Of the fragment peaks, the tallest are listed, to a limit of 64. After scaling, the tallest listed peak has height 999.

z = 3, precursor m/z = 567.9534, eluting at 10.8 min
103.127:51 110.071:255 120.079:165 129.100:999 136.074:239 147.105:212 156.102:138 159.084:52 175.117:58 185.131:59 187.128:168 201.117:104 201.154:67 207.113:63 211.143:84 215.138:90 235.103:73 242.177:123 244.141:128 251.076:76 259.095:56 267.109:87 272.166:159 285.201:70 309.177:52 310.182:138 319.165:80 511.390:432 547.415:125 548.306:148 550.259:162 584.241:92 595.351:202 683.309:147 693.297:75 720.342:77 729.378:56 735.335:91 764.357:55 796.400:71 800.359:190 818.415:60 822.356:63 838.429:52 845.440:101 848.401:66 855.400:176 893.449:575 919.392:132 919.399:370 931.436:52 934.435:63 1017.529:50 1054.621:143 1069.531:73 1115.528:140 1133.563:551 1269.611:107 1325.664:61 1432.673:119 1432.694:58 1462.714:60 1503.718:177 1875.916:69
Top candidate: VVAYAESHDQALVGDK
Chance of being right: 90%
Calculated monoisotopic mass: 1700.8370 Da
Mass error: +0.8 ppm
Bonds covered: 6 of 15
Measured neutral mass: 1700.838 Da
Fragment matches: immonium H at 110.071, immonium Y at 136.074, y3 at 319.165, y8 at 845.440, y10 at 1069.531, y12 at 1269.611, y13 at 1432.673, y14 at 1503.718

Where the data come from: The digesting enzyme was trypsin.